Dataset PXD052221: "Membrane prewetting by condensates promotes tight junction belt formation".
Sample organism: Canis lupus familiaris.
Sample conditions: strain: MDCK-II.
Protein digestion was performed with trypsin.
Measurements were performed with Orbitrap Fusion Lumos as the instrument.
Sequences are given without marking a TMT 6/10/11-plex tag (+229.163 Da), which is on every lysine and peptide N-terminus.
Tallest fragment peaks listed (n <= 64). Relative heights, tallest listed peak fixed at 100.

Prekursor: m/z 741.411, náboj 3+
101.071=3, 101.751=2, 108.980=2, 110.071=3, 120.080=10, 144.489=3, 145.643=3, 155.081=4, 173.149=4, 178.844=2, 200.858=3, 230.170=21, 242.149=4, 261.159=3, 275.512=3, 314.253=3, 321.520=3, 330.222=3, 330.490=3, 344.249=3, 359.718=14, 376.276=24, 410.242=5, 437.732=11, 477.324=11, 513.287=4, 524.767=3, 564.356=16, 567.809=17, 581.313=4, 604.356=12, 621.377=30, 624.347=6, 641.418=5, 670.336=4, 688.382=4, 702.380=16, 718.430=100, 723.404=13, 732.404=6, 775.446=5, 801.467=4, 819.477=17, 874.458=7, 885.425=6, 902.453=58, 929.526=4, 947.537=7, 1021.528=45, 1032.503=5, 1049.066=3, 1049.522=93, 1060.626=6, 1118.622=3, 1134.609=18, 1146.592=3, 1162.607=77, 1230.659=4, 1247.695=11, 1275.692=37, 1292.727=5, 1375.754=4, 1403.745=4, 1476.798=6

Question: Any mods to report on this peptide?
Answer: No modifications to list.

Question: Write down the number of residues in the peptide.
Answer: 16 residues long.

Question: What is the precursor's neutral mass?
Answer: 2221.211 Da, where the mass equals 3 times (m/z − 1.00728).

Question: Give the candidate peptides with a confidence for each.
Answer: RGDESQFLLQTPGSTK (prob. 0.99)

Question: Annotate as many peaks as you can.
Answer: 718.430 y_5, 1049.522 b_7, 1162.607 b_8, 902.453 b_6, 1021.528 a_7, 1275.692 b_9, 621.377 y_4, 376.276 y_1, 230.170 cleaved tag, 1134.609 a_8, 819.477 y_6, 564.356 y_3, 702.380 b_10^2, 359.718 y_5^2, 604.356 y_4-NH3, 477.324 y_2, 1247.695 a_9, 120.080 imm. F, 947.537 y_7, 874.458 a_6, 1060.626 y_8, 885.425 b_6-NH3, 410.242 y_6^2, 1032.503 b_7-NH3, 242.149 int. LQ, 1375.754 a_10, 801.467 y_6-H2O, 1403.745 b_10, 670.336 b_4-NH3, 155.081 int. PG, 929.526 y_7-H2O, 101.071 imm. Q, 261.159 int. FL